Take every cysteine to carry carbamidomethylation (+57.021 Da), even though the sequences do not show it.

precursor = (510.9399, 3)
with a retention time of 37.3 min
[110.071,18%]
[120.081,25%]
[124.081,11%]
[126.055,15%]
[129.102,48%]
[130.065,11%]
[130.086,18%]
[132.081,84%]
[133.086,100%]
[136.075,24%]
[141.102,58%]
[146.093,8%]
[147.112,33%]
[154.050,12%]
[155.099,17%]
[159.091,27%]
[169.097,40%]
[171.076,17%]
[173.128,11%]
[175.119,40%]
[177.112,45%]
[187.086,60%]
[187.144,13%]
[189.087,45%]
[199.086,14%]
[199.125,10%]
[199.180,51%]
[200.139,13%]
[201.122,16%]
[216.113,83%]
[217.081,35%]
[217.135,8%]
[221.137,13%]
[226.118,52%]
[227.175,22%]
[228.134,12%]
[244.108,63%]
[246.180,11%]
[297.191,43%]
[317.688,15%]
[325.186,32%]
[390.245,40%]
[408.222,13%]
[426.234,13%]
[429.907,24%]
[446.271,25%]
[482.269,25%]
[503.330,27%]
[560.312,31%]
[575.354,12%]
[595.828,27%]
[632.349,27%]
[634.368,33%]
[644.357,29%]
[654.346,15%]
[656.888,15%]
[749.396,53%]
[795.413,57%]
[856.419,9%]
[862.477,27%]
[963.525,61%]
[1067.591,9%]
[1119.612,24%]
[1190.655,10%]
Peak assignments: 175.12 y_1+, 390.25 y_3+, 503.33 y_4+, 634.37 y_5+, 317.69 y_5++, 749.40 y_6+, 862.48 y_7+, 963.53 y_8+, 482.27 y_8++, 1119.61 y_10+, 560.31 y_10++, 1190.66 y_11+, 595.83 y_11++, 644.36 y_12++, 429.91 y_12+++, 244.11 b_2+, 216.11 a_2+, 226.12 int PAG, 228.13 int AGV, 325.19 int PAGV, 426.23 int PAGVT, 159.09 immonium W
Plausible peptides:
1. GWPAGVTLDMISKR: high
Elemental formula: C68H111N19O19S
Backbone bonds with an ion: 10 of 13
Protein match: Low-density lipoprotein receptor-related protein 2 (LRP2, P98164)
Protein positions: 557-570
Residues whose order the peaks leave open: G1-W2, G5-V6, S12-K13

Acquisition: The analysed material came from Homo sapiens. Experimental condition: material: urine; clinical group: healthy; extract: protein fraction (ultrafiltration retentate, digested); fraction: fraction 6; method: LC-MS/MS, Q Exactive. Peptide fragmentation: HCD.